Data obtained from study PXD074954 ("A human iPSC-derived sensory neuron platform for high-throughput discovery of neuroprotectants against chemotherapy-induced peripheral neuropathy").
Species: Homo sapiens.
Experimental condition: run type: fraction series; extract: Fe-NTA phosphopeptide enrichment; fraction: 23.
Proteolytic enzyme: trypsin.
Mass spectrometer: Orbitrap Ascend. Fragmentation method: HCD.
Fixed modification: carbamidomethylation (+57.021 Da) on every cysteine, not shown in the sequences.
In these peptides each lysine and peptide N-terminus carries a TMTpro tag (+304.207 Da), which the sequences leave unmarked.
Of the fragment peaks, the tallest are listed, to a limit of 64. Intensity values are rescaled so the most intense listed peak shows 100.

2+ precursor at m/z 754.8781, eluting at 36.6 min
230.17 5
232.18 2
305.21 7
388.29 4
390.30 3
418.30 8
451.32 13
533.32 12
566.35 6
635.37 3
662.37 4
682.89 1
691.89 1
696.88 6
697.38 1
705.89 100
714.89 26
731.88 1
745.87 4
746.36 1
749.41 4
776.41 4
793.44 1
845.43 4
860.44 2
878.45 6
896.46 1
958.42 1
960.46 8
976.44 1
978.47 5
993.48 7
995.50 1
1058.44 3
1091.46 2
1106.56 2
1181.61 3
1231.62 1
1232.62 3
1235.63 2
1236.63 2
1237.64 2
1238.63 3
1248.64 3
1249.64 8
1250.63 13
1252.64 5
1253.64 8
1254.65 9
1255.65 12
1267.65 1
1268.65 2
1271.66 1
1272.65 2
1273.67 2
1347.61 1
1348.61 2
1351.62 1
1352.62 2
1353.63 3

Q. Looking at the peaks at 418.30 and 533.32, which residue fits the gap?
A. They sit 115.02 apart, and that matches aspartate (D) (residue mass 115.03).

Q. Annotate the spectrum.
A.
y1 +K	451.32
y2 +D	566.35
y6	1091.46
b1 +I	418.30
b2 +D	533.32
b3 +E	662.37
b4 +N	776.41
b6 +S(ph)D	1058.44
y3-H3PO4	635.37
y4-H3PO4	749.41
y5-H3PO4	878.45
y5-H2O	958.42
y6-H3PO4	993.48
b5-H3PO4	845.43
b6-H3PO4	960.46
a1	390.30
precursor-H3PO4++	705.89
precursor-H2O++	745.87
precursor-NH3++	746.36
intact tag	305.21

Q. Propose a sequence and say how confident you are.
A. IDENS(ph)DK
Reliability: very high, 99%

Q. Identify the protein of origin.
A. Formin-binding protein 4 (FNBP4, Q8N3X1), residues 495 to 501.

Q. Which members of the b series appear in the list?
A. b1, b2, b3, b4 and b6.

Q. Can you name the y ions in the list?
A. y1, y2 and y6.

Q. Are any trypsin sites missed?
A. No site was missed.